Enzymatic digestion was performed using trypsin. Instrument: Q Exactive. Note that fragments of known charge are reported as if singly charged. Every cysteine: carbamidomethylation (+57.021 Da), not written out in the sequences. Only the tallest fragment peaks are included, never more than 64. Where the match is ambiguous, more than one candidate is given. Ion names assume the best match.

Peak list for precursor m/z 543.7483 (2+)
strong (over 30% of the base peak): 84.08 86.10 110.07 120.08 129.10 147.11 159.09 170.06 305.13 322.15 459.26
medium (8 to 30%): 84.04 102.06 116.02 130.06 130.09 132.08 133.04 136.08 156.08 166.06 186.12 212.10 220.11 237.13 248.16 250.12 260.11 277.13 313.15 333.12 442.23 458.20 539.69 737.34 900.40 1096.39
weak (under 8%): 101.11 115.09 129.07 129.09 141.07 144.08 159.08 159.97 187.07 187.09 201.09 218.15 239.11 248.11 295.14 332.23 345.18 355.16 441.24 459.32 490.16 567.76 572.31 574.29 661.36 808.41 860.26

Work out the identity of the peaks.
84.08 = immonium K-NH3, 101.11 = immonium K, 129.10 = y1-H2O+, 130.09 = y1-NH3+, 136.08 = immonium Y, 147.11 = y1+, 159.09 = immonium W, 248.16 = y2+, 295.14 = int(PNT-H2O), 313.15 = int(PNT), 322.15 = a2+, 345.18 = y3-NH3+, 441.24 = y4-H2O+, 442.23 = y4-NH3+, 459.26 = y4+, 574.29 = y5+, 737.34 = y6+, 900.40 = y7+

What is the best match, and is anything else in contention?
WYYDPNTK
Chance of being right: 0.99

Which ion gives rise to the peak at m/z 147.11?
m/z: 147.11 | Ion: y1+ | Description: the last residue (K), charge 1+